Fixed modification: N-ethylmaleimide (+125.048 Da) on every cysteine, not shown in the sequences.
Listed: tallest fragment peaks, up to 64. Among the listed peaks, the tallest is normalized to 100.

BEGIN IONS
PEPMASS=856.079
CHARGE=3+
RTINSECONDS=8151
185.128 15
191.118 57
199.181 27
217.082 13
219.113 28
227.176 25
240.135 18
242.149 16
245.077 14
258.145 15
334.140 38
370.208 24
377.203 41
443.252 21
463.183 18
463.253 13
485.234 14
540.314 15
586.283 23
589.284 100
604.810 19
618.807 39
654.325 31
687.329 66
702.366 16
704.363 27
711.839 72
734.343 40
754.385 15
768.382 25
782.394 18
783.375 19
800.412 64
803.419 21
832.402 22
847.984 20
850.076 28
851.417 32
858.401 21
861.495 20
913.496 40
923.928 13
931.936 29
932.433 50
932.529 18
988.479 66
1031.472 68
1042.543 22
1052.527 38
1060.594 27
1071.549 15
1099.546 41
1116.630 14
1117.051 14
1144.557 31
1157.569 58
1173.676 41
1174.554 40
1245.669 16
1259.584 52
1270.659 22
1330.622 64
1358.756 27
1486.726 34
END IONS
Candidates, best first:
* AFDEKLFTFHADICTLPDTEK	high, 99%
Mods: only the fixed ones
Elemental formula: C117H172N26O37S
Calculated mass: 2565.2097 Da
Explained intensity: 64%
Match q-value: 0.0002
Species: Bos taurus
Measured neutral mass: 2565.215 Da
Labelled peaks:
mz,ion
191.118,a2
217.082,int(DT)
219.113,b2
245.077,int(DE)
258.145,y2-H2O
334.140,b3
377.203,y3
463.183,b4
589.284,y5
618.807,b10++
654.325,b11++
687.329,b6-NH3
702.366,y6
704.363,b6
711.839,b12++
734.343,y12++
768.382,b13++
783.375,y19+++
803.419,y7
832.402,y20+++
850.076,precursor-H2O+++
858.401,y14++
923.928,b15-H2O++
931.936,y15++
932.433,y15++ iso1
988.479,y16++
1031.472,y8
1052.527,y17++
1071.549,a9
1099.546,b9
1117.051,y18++
1144.557,y9
1174.554,y19++
1259.584,y10
1330.622,y11

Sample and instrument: The sample was taken from Drosophila melanogaster. The sample: strain: S2R+; material: cells; silac mix: Hakai knockdown (heavy) vs lacZ control knockdown (light), forward. Proteins were cut into peptides with trypsin. MS instrument: Q Exactive Plus | fragmentation: HCD.